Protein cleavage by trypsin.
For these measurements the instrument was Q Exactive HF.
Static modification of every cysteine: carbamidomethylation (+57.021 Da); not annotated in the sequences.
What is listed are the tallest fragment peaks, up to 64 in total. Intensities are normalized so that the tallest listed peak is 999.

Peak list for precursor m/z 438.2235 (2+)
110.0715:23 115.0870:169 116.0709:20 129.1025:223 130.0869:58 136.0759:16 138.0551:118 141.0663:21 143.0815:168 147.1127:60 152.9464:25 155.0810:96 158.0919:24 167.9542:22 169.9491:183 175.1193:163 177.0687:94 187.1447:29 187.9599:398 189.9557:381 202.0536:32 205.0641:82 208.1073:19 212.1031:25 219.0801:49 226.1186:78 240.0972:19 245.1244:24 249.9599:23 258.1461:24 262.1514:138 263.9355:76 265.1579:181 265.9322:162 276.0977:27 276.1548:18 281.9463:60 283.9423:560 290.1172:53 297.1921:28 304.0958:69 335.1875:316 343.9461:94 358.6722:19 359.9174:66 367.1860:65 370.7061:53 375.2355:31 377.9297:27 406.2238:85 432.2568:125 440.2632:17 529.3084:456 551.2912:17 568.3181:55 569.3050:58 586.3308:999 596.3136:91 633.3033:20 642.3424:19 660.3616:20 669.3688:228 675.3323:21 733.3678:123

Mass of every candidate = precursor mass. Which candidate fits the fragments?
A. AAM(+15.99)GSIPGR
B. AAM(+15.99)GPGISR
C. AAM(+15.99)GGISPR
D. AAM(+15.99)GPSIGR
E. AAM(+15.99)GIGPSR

B

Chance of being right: 99%
Assigned peaks: 115.0870 [a2], 143.0815 [b2], 155.0810 [GP internal], 158.0919 [y1-NH3], 175.1193 [y1], 177.0687 [M(+15.99)G-CO internal], 205.0641 [M(+15.99)G internal], 212.1031 [GPG internal], 219.0801 [AM(+15.99) internal], 226.1186 [b3-CH4SO], 245.1244 [y2-NH3], 258.1461 [GIS internal], 262.1514 [y2], 265.1579 [y5++], 290.1172 [b3], 335.1875 [y7-CH4SO++], 358.6722 [y7-NH3++], 367.1860 [y7++], 375.2355 [y3], 406.2238 [precursor-CH4SO++], 432.2568 [y4], 529.3084 [y5], 568.3181 [y6-H2O], 569.3050 [y6-NH3], 586.3308 [y6], 669.3688 [y7-CH4SO], 733.3678 [y7]